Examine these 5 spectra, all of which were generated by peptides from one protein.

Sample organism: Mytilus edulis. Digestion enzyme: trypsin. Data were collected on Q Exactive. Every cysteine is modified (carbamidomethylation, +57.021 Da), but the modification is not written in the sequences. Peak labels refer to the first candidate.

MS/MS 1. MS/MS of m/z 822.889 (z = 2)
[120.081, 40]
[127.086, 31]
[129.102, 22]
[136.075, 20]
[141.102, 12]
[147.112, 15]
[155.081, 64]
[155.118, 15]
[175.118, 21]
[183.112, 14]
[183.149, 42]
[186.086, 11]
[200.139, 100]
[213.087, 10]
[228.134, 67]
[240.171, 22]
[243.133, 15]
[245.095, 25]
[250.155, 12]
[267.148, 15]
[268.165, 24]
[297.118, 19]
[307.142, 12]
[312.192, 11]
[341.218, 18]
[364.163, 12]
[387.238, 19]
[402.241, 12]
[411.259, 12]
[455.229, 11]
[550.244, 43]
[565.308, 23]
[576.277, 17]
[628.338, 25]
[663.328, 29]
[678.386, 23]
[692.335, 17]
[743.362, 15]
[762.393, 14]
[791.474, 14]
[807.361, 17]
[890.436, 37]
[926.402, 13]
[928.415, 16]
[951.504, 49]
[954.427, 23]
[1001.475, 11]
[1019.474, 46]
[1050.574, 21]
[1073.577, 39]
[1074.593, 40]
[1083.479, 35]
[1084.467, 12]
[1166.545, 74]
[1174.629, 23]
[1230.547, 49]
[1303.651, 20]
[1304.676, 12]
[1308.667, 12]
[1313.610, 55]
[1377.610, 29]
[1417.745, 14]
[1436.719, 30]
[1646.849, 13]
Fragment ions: 120.081: immonium F, 127.086: a2, 155.081: b2, 175.118: y1, 240.171: a3, 250.155: b3-H2O, 268.165: b3, 628.338: y5-CH4SO, 692.335: y5, 743.362: y6-CH4SO, 807.361: y6, 890.436: y7-CH4SO, 954.427: y7, 1019.474: y8-CH4SO, 1083.479: y8, 1166.545: y9-CH4SO, 1230.547: y9, 1313.610: y10-CH4SO, 1377.610: y10
What it could be:
1. GPIFFEFDM[Oxidation]EQIR | 99%

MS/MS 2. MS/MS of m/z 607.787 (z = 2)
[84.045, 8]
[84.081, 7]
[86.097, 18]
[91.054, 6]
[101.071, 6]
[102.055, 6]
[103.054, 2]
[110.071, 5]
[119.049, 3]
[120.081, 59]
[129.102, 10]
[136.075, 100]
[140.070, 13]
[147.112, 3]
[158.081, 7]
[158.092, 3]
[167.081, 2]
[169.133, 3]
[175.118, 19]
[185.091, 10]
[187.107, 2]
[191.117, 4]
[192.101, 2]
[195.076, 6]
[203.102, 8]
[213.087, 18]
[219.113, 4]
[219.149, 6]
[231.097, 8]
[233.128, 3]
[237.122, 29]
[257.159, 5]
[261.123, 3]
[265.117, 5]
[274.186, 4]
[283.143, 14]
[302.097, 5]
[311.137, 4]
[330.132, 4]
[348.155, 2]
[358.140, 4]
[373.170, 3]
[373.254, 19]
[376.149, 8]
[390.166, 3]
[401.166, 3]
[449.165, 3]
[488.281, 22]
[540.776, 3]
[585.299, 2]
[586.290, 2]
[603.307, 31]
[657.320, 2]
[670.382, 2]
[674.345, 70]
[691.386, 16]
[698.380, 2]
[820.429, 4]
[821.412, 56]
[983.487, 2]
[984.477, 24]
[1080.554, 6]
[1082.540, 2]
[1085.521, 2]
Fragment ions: 84.045: immonium E-H2O, 102.055: a1, 120.081: immonium F, 136.075: immonium Y, 158.092: y1-NH3, 175.118: y1, 191.117: internal FA-CO, 203.102: a2, 213.087: b2-H2O, 219.113: internal FA, 231.097: b2, 237.122: internal TY-CO, 257.159: y2-NH3, 265.117: internal TY, 274.186: y2, 283.143: internal YF-CO, 302.097: internal ADD, 311.137: internal YF, 373.254: y3, 376.149: b3-H2O, 401.166: internal ADDV, 449.165: internal FADD, 488.281: y4, 585.299: y5-H2O, 603.307: y5, 657.320: y6-NH3, 674.345: y6, 821.412: y7, 984.477: y8, 1085.521: y9
What it could be:
1. ETYFADDVVR | 99%

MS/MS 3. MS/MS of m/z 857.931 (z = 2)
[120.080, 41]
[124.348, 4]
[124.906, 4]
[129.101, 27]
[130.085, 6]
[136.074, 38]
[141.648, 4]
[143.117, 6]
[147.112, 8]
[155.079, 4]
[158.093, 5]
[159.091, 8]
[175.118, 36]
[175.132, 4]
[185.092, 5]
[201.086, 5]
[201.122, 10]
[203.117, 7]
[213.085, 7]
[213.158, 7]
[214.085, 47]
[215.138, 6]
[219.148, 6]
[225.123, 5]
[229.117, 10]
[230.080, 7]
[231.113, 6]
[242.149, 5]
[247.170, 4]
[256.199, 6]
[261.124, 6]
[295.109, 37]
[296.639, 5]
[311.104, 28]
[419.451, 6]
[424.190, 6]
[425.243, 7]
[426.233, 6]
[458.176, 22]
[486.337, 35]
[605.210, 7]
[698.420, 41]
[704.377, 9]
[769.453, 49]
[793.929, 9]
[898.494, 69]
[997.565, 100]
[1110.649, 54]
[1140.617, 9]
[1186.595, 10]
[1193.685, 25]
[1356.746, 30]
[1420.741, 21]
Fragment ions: 120.080: immonium F, 136.074: immonium Y, 158.093: y1-NH3, 175.118: y1, 185.092: internal PD-CO, 201.086: internal EA, 201.122: internal VE-CO, 213.085: internal PD, 213.158: internal IV, 229.117: internal VE, 231.113: b2-CH4SO, 261.124: internal M[Oxidation]I, 295.109: b2, 311.104: internal M[Oxidation]Y, 424.190: internal YM[Oxidation]I, 458.176: b3, 486.337: y4, 605.210: b4, 698.420: y6, 769.453: y7, 898.494: y8, 997.565: y9, 1110.649: y10, 1193.685: y11-CH4SO, 1356.746: y12-CH4SO, 1420.741: y12
What it could be:
1. FM[Oxidation]YM[Oxidation]IVEAPDIVVR | 99%

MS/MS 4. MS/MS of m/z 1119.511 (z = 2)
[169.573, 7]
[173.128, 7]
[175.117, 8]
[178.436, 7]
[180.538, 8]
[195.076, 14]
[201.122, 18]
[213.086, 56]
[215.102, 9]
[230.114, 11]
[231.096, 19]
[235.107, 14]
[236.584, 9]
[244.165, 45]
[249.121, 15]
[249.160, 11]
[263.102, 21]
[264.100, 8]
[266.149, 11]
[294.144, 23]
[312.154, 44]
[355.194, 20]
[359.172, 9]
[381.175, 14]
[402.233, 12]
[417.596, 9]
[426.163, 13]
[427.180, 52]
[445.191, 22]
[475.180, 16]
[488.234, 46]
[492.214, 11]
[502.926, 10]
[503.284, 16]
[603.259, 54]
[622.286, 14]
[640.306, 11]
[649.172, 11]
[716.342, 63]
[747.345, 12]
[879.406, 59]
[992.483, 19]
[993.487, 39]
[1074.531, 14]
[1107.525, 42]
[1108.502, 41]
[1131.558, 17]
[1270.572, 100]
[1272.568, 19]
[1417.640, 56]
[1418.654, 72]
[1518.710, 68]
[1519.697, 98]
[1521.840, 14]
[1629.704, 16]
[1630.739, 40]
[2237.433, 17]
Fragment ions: 173.128: internal TV-CO, 201.122: internal TV, 213.086: b2-H2O, 215.102: internal VD, 230.114: internal QT, 231.096: b2, 235.107: internal DF-CO, 244.165: y2, 249.121: internal TF, 263.102: internal DF, 312.154: b3-H2O, 355.194: y3-H2O, 426.163: internal FYD, 427.180: b4-H2O, 445.191: b4, 488.234: y4, 603.259: y5, 716.342: y6, 879.406: y7, 992.483: y8, 1107.525: y9, 1270.572: y10, 1417.640: y11, 1418.654: y11 M+1
What it could be:
1. ETVDFQTFYDLYLDDEPK | 99%

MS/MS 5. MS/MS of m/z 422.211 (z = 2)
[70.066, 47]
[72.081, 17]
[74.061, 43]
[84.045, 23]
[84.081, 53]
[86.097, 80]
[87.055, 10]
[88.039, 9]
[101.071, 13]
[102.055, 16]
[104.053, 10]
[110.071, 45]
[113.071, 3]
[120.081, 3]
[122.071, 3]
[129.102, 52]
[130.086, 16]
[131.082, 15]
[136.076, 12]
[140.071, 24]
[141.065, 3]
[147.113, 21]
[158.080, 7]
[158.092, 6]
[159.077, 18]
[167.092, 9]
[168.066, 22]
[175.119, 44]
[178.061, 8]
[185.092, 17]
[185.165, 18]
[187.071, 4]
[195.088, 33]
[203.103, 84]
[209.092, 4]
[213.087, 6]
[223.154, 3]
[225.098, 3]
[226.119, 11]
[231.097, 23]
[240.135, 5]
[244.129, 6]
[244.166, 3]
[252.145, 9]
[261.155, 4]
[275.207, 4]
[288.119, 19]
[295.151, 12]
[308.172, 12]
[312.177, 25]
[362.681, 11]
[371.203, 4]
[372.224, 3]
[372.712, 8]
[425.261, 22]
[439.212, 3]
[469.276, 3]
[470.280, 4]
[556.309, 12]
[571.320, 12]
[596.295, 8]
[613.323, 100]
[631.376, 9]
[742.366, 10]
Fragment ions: 74.061: a1, 84.045: immonium E-H2O, 86.097: immonium L/I, 102.055: immonium E, 104.053: immonium M, 110.071: immonium H, 158.092: y1-NH3, 159.077: internal EG-CO, 175.119: y1, 187.071: internal EG, 203.103: a2, 213.087: b2-H2O, 231.097: b2, 288.119: b3, 295.151: y2-NH3, 312.177: y2, 362.681: y6-H2O^2, 425.261: y3, 439.212: internal GMIH, 596.295: y5-NH3, 613.323: y5, 742.366: y6
What it could be:
1. TEGMIHR | 99%

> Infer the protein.
CD109 (MEDL_2887, A0A8S3PUP2).